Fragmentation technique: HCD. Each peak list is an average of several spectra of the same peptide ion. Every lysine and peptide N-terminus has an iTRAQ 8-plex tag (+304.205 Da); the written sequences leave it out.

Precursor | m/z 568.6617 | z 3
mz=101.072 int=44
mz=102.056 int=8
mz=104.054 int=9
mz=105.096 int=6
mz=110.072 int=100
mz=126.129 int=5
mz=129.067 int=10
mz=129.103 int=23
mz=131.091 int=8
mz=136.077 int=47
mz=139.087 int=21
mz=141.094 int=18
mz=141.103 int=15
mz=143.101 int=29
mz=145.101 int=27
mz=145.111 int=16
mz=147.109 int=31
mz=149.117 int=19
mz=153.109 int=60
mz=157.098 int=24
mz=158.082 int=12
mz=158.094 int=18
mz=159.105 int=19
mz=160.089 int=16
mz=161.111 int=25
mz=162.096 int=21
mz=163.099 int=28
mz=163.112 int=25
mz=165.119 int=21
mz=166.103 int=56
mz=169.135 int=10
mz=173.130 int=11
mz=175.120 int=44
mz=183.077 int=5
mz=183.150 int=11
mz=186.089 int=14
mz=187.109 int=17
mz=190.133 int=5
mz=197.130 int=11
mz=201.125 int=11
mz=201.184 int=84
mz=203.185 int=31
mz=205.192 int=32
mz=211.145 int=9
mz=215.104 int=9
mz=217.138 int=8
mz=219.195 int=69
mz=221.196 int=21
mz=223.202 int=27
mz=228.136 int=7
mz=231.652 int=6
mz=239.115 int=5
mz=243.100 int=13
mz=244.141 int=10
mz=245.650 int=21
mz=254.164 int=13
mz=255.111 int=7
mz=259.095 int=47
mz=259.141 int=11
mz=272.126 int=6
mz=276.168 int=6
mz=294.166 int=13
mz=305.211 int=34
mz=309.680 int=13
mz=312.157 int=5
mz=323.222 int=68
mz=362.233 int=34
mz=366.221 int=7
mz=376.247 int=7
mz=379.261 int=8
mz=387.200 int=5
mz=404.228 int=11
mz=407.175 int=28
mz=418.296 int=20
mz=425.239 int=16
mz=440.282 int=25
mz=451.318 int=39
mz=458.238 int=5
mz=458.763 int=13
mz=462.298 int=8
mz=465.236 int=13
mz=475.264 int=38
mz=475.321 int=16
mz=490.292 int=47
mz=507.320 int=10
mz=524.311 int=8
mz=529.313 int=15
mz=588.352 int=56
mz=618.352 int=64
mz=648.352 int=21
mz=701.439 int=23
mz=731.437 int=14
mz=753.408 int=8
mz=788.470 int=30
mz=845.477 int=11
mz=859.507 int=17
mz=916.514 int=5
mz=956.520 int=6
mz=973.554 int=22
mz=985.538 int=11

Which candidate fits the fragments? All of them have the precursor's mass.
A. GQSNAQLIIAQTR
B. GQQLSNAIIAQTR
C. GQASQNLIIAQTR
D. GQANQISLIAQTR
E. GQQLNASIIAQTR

Option E, GQQLNASIIAQTR. b and y ion matches: 9 for A, 11 for B, 9 for C, 10 for D and 15 for E.

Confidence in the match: secure
Matched peaks:
175.120,y1
276.168,y2
404.228,y3
475.264,y4
588.352,y5
701.439,y6
788.470,y7
859.507,y8
973.554,y9
362.233,b1
490.292,b2
618.352,b3
731.437,b4
845.477,b5
916.514,b6
158.094,y1-NH3
259.141,y2-NH3
387.200,y3-NH3
458.238,y4-NH3
956.520,y9-NH3
985.538,b7-H2O
462.298,a2
101.072,Imm-Q
305.211,whole tag